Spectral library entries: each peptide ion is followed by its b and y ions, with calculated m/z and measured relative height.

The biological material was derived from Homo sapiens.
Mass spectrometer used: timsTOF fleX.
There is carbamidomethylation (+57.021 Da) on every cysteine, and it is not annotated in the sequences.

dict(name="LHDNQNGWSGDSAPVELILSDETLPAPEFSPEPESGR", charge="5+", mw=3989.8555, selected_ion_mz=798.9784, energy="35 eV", peaks={251.1503: (31, "b2"), 273.1375: (34, "y5²⁺"), 319.1725: (21, "y3"), 366.1772: (18, "b3"), 386.1852: (34, "y7²⁺"), 429.7012: (34, "y8²⁺"), 448.2150: (24, "y4"), 480.2201: (21, "b4"), 545.2678: (79, "y5"), 555.2416: (27, "b10²⁺"), 608.2787: (18, "b5"), 616.2831: (56, "y11²⁺"), 651.8017: (46, "y12²⁺"), 656.2711: (18, "b12²⁺"), 674.3104: (23, "y6"), 700.3281: (99, "y13²⁺"), 756.8701: (28, "y14²⁺"), 771.3632: (100, "y7"), 807.3939: (29, "y15²⁺"), 858.3952: (35, "y8"), 871.9152: (29, "y16²⁺"), 967.4556: (12, "b18²⁺"), 972.9447: (20, "y18²⁺"), 1005.4636: (8, "y9"), 1029.4867: (20, "y19²⁺"), 1086.0288: (18, "y20²⁺"), 1134.5062: (22, "y10"), 1231.5590: (38, "y11"), 1302.5961: (18, "y12"), 1399.6488: (24, "y13")})

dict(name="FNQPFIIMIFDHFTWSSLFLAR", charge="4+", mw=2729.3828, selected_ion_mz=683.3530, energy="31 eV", peaks={262.1186: (48, "b2"), 359.2401: (21, "y3"), 390.1772: (43, "b3"), 487.2299: (24, "b4"), 506.3085: (72, "y4"), 540.7955: (39, "y9²⁺"), 619.3926: (100, "y5"), 634.2984: (44, "b5"), 682.8591: (44, "y11²⁺"), 706.4246: (66, "y6"), 740.3726: (19, "y12²⁺"), 747.3824: (55, "b6"), 752.3763: (25, "b12²⁺"), 793.4567: (38, "y7"), 813.9068: (37, "y13²⁺"), 825.9105: (38, "b13²⁺"), 860.4665: (50, "b7"), 870.4489: (88, "y14²⁺"), 876.4343: (53, "b14²⁺"), 935.9691: (68, "y15²⁺"), 979.5359: (32, "y8"), 991.5070: (32, "b8"), 992.5111: (42, "y16²⁺"), 1012.9900: (32, "b16²⁺"), 1049.0531: (32, "y17²⁺"), 1056.5060: (30, "b17²⁺"), 1080.5836: (39, "y9"), 1227.6521: (22, "y10")})

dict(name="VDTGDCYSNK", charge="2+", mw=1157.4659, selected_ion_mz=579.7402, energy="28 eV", peaks={348.1877: (100, "y3"), 511.2511: (30, "y4"), 843.3301: (64, "y7"), 944.3778: (78, "y8"), 1059.4048: (32, "y9")})

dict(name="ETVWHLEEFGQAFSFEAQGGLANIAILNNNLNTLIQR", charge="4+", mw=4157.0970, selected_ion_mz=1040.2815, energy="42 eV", peaks={303.1775: (54, "y2"), 416.2616: (49, "y3"), 516.2453: (19, "b4"), 529.3456: (44, "y4"), 543.3067: (48, "y9²⁺"), 600.3282: (100, "y10²⁺"), 630.3933: (66, "y5"), 653.3042: (21, "b5"), 656.8702: (53, "y11²⁺"), 678.8146: (42, "b11²⁺"), 713.4122: (67, "y12²⁺"), 714.3331: (71, "b12²⁺"), 744.4363: (48, "y6"), 748.9308: (52, "y13²⁺"), 766.3882: (62, "b6"), 787.8674: (59, "b13²⁺"), 831.3834: (70, "b14²⁺"), 857.5203: (30, "y7"), 862.4943: (78, "y15²⁺"), 895.4308: (61, "b7"), 898.0129: (75, "y16²⁺"), 904.9175: (50, "b15²⁺"), 969.4388: (44, "b16²⁺"), 971.5632: (31, "y8"), 983.0656: (25, "y18²⁺"), 1004.9574: (33, "b17²⁺"), 1024.4734: (27, "b8"), 1068.9867: (78, "b18²⁺"), 1075.6056: (14, "y20²⁺"), 1085.6062: (8, "y9"), 1097.4974: (53, "b19²⁺"), 1111.1243: (35, "y21²⁺"), 1171.5419: (31, "b9"), 1175.6455: (53, "y22²⁺"), 1182.5502: (67, "b21²⁺"), 1199.6492: (27, "y10"), 1218.0687: (43, "b22²⁺"), 1249.1797: (26, "y23²⁺"), 1275.0902: (45, "b23²⁺"), 1312.7332: (43, "y11"), 1331.6322: (44, "b24²⁺"), 1356.6219: (19, "b11"), 1367.1509: (39, "b25²⁺"), 1423.6929: (33, "b26²⁺"), 1425.8173: (41, "y12"), 1496.8544: (36, "y13")})

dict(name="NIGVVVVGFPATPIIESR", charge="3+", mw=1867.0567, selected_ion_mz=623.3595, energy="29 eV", peaks={285.1557: (30, "b3"), 357.7109: (81, "y6²⁺"), 384.2242: (50, "b4"), 492.2797: (61, "y9²⁺"), 504.2776: (44, "y4"), 582.3610: (79, "b6"), 617.3617: (100, "y5"), 643.8588: (35, "y12²⁺"), 681.4294: (50, "b7"), 714.4145: (90, "y6"), 738.4509: (71, "b8"), 815.4622: (66, "y7"), 885.5193: (68, "b9"), 886.4993: (29, "y8"), 983.5520: (56, "y9"), 1154.6569: (39, "b12"), 1187.6418: (49, "y11")})

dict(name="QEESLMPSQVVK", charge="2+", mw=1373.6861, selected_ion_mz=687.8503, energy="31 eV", peaks={258.1085: (57, "b2"), 345.2496: (35, "y3"), 387.1510: (54, "b3"), 474.1831: (47, "b4"), 560.3402: (66, "y5"), 587.2672: (53, "b5"), 657.3930: (100, "y6"), 718.3076: (25, "b6"), 788.4335: (58, "y7"), 901.5176: (53, "y8"), 988.5496: (8, "y9"), 1117.5922: (21, "y10"), 1228.5878: (27, "b11")})